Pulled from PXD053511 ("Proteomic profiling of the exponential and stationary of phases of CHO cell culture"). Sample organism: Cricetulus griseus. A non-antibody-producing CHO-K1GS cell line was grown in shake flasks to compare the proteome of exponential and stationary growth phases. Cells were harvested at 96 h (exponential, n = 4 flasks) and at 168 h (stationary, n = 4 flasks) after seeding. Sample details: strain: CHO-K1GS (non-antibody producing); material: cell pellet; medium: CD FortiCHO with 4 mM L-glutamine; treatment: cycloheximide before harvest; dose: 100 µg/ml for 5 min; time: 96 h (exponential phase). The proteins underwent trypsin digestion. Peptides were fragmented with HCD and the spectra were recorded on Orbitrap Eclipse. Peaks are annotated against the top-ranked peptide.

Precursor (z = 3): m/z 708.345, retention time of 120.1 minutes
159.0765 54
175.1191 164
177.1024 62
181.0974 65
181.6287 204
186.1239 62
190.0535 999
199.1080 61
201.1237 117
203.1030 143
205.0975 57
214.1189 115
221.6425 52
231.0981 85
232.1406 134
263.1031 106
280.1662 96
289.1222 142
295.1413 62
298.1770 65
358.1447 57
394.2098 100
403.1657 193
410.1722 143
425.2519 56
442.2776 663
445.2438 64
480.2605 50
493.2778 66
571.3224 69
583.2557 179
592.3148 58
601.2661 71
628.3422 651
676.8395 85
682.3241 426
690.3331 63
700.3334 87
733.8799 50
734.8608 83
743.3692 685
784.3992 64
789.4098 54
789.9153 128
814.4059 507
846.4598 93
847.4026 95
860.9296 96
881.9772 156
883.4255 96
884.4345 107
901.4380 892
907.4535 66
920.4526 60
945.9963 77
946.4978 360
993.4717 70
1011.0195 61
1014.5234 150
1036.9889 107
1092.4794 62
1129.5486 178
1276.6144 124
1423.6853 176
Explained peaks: internal SA at 159.08; y1 at 175.12; internal PT-H2O at 181.10; internal VN-CO at 186.12; b1 at 190.05; internal PT at 199.11; internal TV at 201.12; internal VN at 214.12; y4²⁺ at 221.64; y2 at 232.14; internal FD at 263.10; internal PTV-H2O at 280.17; b2 at 289.12; internal PTV at 298.18; internal VFF at 394.21; b3 at 403.17; internal FFD at 410.17; y4-NH3 at 425.25; y4 at 442.28; internal PTVF at 445.24; y5 at 571.32; b5-H2O at 583.26; internal PTVFF at 592.31; b5 at 601.27; y6 at 628.34; b6-H2O at 682.32; b6 at 700.33; y7 at 743.37; y8 at 814.41; b7 at 847.40; y16²⁺ at 860.93; y9-H2O at 883.43; y9-H2O+i at 884.43; y9 at 901.44; y10 at 1014.52; b9-NH3 at 1092.48; y11 at 1129.55; y12 at 1276.61; y13 at 1423.69
Plausible peptides:
- [Acetyl]-M[Oxidation]VNPTVFFDISADGEPLGR, 99%
Modifications: acetylation on the N-terminus and oxidation on M1; Monoisotopic mass: 2122.0041 Da; Backbone bonds with an ion: 16 of 18